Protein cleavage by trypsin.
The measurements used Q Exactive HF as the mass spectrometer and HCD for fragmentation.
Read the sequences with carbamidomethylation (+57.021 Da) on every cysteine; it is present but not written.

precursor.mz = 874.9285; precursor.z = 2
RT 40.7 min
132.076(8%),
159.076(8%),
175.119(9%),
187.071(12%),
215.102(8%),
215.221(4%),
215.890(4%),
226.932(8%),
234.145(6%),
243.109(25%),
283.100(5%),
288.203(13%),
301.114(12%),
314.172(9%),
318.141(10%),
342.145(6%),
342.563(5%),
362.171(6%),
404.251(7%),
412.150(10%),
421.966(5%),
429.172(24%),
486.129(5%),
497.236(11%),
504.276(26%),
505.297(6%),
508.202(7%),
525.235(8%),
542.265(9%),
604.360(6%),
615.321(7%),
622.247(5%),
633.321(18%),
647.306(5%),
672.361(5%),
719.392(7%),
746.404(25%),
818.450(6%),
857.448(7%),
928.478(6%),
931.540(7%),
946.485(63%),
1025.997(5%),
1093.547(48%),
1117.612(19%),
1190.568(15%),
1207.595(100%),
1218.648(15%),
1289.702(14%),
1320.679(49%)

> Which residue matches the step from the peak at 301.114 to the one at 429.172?
A gap of 128.058 fits glutamine (Q), residue mass 128.059.

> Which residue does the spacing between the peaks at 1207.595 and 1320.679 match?
The match is leucine or isoleucine (L/I): gap 113.084, residue mass 113.084.

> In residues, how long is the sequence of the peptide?
The peptide has 15 residues.

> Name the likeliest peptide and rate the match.
DANQLNFAEIESEIR
Match confidence: near certain

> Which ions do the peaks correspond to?
175.12 → y1
288.20 → y2
504.28 → y4
633.32 → y5
746.40 → y6
946.49 → y8
1093.55 → y9
1207.60 → y10
1320.68 → y11
187.07 → b2
301.11 → b3
429.17 → b4
928.48 → y8-H2O
1190.57 → y10-NH3
412.15 → b4-NH3
525.24 → b5-NH3
159.08 → a2
243.11 → internal-NQ
314.17 → internal-AEI

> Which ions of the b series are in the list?
b2, b3 and b4.

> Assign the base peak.
For m/z 1207.595, the assignment is y10: the last 10 residues (NFAEIESEIR), charge 1+.